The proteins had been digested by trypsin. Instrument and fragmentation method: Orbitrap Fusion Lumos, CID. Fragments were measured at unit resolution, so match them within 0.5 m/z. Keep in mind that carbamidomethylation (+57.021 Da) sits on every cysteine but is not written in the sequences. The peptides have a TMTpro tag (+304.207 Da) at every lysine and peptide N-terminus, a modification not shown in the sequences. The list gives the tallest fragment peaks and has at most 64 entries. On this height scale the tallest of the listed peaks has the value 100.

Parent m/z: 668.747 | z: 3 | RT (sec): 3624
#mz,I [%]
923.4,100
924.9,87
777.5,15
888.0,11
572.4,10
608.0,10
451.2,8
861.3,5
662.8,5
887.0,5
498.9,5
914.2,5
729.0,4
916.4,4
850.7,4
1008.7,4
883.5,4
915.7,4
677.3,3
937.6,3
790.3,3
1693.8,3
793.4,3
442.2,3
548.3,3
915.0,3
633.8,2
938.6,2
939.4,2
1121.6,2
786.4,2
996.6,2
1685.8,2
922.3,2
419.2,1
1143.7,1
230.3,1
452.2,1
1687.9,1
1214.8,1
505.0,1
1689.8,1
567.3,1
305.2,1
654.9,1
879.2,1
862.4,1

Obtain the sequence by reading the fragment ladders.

Neutral precursor mass: 2003.219 Da, from m/z 668.747 at charge 3+.

y ions: C-terminus first, starting mass water plus a proton (19.018):
y1 451.2: +432.2 = K(+304.21)
y2 883.5: +432.3 = K(+304.21)
y3 996.6: +113.1 = L/I
y4 1143.7: +147.1 = F
y5 1214.8: +71.1 = A
Step from the final y ion to the whole peptide (MH+): 789.4 = a gap that this step does not resolve

With a proton (1.007) as the starting point, the b ladder from the N-terminus reads:
b1 419.2: +418.2 = N with the terminal +304.21
b2 548.3: +129.1 = E
b3 677.3: +129.0 = E
b4 790.3: +113.0 = L/I
b5 861.3: +71.0 = A
b6 1008.7: +147.4 = F
b7 1121.6: +112.9 = L/I
Delta (MH+ - H2O - last b): 864.6 = perhaps K(+304.21) + K(+304.21)

This spectrum was matched to NEEIAFLKK, which has a computed mass of 2003.224 Da. Note that the steps do not separate L from I.

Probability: 99%
Ions assigned:
777.5	b8(2+)
572.4	y4(2+)
608.0	y5(2+)
451.2	y1
861.3	b5
662.8	prec-H2O(3+)
498.9	y3(2+)
729.0	y7(2+)
1008.7	b6
883.5	y2
677.3	b3
790.3	b4
793.4	y8(2+)
442.2	y2(2+)
548.3	b2
1121.6	b7
996.6	y3
419.2	b1
1143.7	y4
452.2	y1 13C
1214.8	y5
862.4	b5 13C